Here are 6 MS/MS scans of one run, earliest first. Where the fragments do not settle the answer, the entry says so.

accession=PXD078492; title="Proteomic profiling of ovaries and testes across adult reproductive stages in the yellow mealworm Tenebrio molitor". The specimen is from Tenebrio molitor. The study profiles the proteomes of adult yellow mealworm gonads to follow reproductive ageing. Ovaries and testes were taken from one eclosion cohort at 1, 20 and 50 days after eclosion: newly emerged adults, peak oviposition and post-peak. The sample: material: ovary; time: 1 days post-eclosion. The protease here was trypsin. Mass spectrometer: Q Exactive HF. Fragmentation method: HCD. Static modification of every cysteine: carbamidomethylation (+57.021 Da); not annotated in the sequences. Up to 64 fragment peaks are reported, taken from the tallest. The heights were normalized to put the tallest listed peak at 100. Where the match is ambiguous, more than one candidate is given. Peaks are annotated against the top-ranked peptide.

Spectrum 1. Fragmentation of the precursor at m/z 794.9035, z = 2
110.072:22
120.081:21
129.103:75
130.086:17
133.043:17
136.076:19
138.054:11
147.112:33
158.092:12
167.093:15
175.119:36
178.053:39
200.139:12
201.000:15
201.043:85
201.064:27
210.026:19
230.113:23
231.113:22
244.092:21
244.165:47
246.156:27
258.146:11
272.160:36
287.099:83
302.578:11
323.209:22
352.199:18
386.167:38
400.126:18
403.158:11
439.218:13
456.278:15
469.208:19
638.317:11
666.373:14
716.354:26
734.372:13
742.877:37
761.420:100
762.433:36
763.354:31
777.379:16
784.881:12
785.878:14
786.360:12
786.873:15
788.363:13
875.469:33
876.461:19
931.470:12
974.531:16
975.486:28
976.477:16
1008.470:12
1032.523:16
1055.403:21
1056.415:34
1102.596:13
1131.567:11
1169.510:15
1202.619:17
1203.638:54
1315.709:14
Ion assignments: 147.112 y1 +K; 439.218 y3 +YE; 761.420 y6 +PPK; 875.469 y7 +N; 974.531 y8 +V; 1102.596 y9 +Q; 1203.638 y10 +T; 287.099 b2 +(carb)-DQ; 386.167 b3 +V; 129.103 y1-H2O; 130.086 y1-NH3; 258.146 y2-H2O; 469.208 b4-H2O; 323.209 internal PPK; 136.076 immonium Y
Best match: (carb)-DQVTQVNPPKYEK
ID confidence: 75%
Other possibilities: something unlisted, 25%

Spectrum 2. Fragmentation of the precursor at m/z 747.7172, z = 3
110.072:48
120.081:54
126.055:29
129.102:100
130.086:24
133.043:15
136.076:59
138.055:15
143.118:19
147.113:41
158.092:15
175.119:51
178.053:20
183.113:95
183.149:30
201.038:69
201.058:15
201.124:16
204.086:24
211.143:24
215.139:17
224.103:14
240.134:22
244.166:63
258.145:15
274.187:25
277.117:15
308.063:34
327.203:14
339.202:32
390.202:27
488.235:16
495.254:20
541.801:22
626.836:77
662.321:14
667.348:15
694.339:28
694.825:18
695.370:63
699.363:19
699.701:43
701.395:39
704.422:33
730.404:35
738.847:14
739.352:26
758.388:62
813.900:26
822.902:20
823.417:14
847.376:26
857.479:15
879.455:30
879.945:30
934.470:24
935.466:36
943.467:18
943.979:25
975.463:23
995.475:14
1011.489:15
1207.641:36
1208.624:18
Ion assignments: 175.119 y1 +R; 274.187 y2 +V; 847.376 y7; 975.463 y8 +K; 488.235 y8++; 758.388 y13++; 822.902 y14++ +E; 879.455 y15++ +L; 943.467 y16++ +Q; 699.363 y18+++ +PL; 158.092 y1-NH3; 813.900 y14-H2O++; 934.470 y16-H2O++; 224.103 b3-H2O; 699.701 y18+++ 13C
Best match: GSPLQLEPSKEVKEEEGEVR picked at isotope +1
ID confidence: 85%
Other possibilities: something unlisted, 15%
Elemental formula: C95H158N26O36
Calculated monoisotopic mass: 2239.1332 Da
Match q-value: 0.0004

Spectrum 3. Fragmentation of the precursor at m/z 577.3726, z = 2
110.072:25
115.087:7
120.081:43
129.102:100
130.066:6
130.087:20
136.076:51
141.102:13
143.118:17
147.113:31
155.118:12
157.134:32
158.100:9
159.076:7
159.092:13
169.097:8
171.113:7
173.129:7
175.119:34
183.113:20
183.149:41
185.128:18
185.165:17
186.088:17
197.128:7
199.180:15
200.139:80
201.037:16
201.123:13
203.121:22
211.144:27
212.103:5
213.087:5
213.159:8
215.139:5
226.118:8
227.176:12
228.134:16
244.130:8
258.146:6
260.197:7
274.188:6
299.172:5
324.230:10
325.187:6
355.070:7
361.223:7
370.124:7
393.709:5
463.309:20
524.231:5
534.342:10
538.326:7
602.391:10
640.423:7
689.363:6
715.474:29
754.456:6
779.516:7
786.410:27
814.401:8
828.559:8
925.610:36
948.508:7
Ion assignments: 147.113 y1 +K; 260.197 y2 +L; 602.391 y5 +VDK; 715.474 y6 +I; 828.559 y7 +I; 925.610 y8 +P; 463.309 y8++; 228.134 b2 +NL; 325.187 b3 +P; 129.102 y1-H2O; 130.087 y1-NH3; 200.139 a2; 324.230 internal LPI; 538.326 internal PIIVD
Best match: NLPIIVDKLK picked at isotope +1
ID confidence: 99%
Other possibilities: none found
Elemental formula: C54H97N13O14
Calculated monoisotopic mass: 1151.7278 Da
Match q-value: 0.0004

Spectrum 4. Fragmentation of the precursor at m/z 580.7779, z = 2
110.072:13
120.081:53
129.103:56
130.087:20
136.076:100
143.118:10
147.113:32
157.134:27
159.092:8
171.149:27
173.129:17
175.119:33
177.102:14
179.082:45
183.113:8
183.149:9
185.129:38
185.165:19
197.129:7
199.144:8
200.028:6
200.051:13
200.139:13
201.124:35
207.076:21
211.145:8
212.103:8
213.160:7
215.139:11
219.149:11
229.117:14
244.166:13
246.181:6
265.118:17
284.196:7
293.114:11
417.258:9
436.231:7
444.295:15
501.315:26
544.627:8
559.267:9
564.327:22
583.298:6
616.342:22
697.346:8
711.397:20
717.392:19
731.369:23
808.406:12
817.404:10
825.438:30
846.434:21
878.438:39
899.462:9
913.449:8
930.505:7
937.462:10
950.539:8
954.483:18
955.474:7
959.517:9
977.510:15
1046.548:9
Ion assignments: 147.113 y1 +K; 417.258 y3 +NR; 564.327 y4 +F; 711.397 y5 +F; 825.438 y6 +N; 954.483 y7 +E; 207.076 b1 +(carb)-Y; 129.103 y1-H2O; 130.087 y1-NH3; 808.406 y6-NH3; 937.462 y7-NH3; 179.082 a1; 120.081 immonium F; 136.076 immonium Y
Best match: (carb)-YENFFNRK
ID confidence: 90%
Other possibilities: none found
Elemental formula: C53H73N15O15
Calculated monoisotopic mass: 1159.5411 Da
Mass error: +0.2 ppm
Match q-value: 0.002

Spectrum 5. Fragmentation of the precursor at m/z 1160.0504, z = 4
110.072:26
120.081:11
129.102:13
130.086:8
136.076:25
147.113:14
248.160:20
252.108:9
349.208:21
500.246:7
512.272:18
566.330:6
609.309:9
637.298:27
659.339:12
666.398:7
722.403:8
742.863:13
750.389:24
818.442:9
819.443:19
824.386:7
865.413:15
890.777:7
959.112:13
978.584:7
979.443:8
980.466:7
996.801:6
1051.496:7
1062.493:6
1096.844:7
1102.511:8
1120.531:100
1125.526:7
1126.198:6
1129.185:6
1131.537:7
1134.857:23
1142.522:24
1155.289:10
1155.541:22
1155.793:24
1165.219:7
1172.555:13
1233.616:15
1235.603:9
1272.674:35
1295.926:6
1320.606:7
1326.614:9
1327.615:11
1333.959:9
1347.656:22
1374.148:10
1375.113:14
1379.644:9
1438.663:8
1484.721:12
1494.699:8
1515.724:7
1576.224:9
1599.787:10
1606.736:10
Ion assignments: 147.113 y1 +K; 248.160 y2 +T; 349.208 y3 +T; 512.272 y4 +Y; 659.339 y5 +F; 1120.531 y9; 1233.616 y10 +I; 1347.656 y11 +N; 1484.721 y12 +H; 742.863 y12++; 824.386 y13++ +Y; 890.777 y21+++; 1165.219 y28+++; 1295.926 y31+++ +DNY; 500.246 b6; 637.298 b7 +H; 750.389 b8 +I; 865.413 b9 +D; 979.443 b10 +N; 1142.522 b11 +Y; 1606.736 b15; 1374.148 b24++; 959.112 b25+++ +Q; 1494.699 b26++ +I; 996.801 b26+++; 1576.224 b27++ +Y; 1096.844 b28+++ +H; 1134.857 b29+++ +N; 1172.555 b30+++ +I; 130.086 y1-NH3; 1102.511 y9-H2O; 129.102 a2; 609.309 a7; 1155.289 prec-NH3++++; 252.108 internal HN; 110.072 immonium H; 120.081 immonium F; 136.076 immonium Y; 1155.541 prec-NH3++++ 13C; 1155.793 prec-NH3++++ 13C2
Best match: VGSGAQHIDNYPFGYPFDRPIHYDQIYHNIPNSYFYTTK picked at isotope +2
ID confidence: 80%
Other possibilities: VGSGAQHIDNYPFGYPFDRPIHYDQ(deam)IYHNIPNSYFYTTK picked at isotope +1, 20%
Deamidation and a 13C precursor both add about 1 Da.

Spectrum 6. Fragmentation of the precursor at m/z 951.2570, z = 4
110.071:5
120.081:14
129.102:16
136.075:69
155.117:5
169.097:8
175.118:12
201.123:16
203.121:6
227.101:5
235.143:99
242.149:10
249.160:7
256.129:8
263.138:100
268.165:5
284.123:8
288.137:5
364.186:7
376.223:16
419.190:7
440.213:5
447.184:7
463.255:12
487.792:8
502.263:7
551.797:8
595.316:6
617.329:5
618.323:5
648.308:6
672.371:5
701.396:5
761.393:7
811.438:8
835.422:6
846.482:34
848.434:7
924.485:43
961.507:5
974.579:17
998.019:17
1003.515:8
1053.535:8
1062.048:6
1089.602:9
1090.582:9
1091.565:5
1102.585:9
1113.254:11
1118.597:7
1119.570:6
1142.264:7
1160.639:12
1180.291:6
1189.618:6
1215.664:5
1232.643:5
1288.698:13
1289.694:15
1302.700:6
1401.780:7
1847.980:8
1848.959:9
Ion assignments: 175.118 y1 +R; 846.482 y7; 974.579 y8 +K; 487.792 y8++; 1089.602 y9 +D; 1160.639 y10 +A; 1288.698 y11 +Q; 1401.780 y12 +I; 701.396 y12++; 811.438 y14++ +GY; 924.485 y16++ +PE; 998.019 y17++ +F; 1062.048 y18++ +Q; 1232.643 y21++ +EVI; 1113.254 y30+++; 1142.264 y31+++ +S; 263.138 b2 +VY; 376.223 b3 +I; 463.255 b4 +S; 1053.535 y18-NH3++; 235.143 a2; 169.097 internal PA; 201.123 internal IS; 227.101 internal PE; 242.149 internal IQ; 256.129 internal SPA; 268.165 internal PAV; 284.123 internal PEG; 364.186 internal YIS; 440.213 internal PAVGD; 447.184 internal PEGY; 672.371 internal PSQFIV; 110.071 immonium H; 120.081 immonium F; 136.075 immonium Y; 1289.694 y11 13C
Best match: VYISPAVGDAHLLEVIQFPEGYIQADKPSQFIVR picked at isotope +2
ID confidence: 90%
Other possibilities: none found
Elemental formula: C177H271N43O50
Calculated monoisotopic mass: 3798.9985 Da
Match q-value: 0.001